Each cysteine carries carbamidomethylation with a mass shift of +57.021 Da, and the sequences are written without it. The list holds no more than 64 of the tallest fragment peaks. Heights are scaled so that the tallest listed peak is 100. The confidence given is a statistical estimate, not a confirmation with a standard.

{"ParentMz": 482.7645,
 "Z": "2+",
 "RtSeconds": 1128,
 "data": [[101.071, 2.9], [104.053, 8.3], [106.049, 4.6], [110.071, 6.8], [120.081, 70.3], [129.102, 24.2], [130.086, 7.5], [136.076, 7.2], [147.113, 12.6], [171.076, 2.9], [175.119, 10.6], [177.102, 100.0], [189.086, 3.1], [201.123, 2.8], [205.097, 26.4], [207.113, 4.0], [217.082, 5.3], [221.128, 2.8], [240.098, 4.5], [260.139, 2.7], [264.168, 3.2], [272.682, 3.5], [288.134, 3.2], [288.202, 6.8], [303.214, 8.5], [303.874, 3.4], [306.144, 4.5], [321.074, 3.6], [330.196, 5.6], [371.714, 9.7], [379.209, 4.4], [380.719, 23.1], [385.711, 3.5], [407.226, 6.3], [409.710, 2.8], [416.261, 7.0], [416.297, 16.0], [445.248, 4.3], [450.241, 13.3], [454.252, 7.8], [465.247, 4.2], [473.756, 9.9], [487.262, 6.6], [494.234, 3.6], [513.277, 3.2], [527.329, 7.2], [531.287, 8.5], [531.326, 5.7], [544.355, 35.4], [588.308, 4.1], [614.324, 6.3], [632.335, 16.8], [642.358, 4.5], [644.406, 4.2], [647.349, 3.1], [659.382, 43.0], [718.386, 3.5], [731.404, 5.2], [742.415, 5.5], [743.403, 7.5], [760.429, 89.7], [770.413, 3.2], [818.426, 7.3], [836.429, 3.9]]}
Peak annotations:
- y1 +K, 147.11
- y2 +R, 303.21
- y3 +L, 416.30
- y4 +Q, 544.36
- y4++, 272.68
- y5 +D, 659.38
- y5++, 330.20
- y6 +T, 760.43
- y6++, 380.72
- y7++ +F, 454.25
- b2 +GF, 205.10
- b3 +T, 306.14
- b7++, 409.71
- y1-H2O, 129.10
- y1-NH3, 130.09
- y4-NH3, 527.33
- y4-NH3++, 264.17
- y5-NH3, 642.36
- y6-H2O, 742.42
- y6-NH3, 743.40
- y6-H2O++, 371.71
- y7-H2O++, 445.25
- b3-H2O, 288.13
- a2, 177.10
- prec-H2O++, 473.76
- TD-CO internal, 189.09
- TD internal, 217.08
- DQLR internal, 513.28
- Imm-Q, 101.07
- Imm-F, 120.08
Sequence: GFTDQLRK [99%]
Formula: C42H69N13O13
Explained intensity: 74%
Backbone bonds with an ion: 7 of 7
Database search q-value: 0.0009
Protein: Protein argonaute-3 (AGO3, Q9H9G7)
Residues whose order the peaks leave open: none

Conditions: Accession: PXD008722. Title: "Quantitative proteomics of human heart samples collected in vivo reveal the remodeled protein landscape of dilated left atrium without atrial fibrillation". The sample analysed here came from Homo sapiens. Conditions of this sample: material: right atrium biopsy; clinical group: mitral valve regurgitation; fraction: 9. The protease here was trypsin. Instrument used: Q Exactive. Fragmentation used: HCD.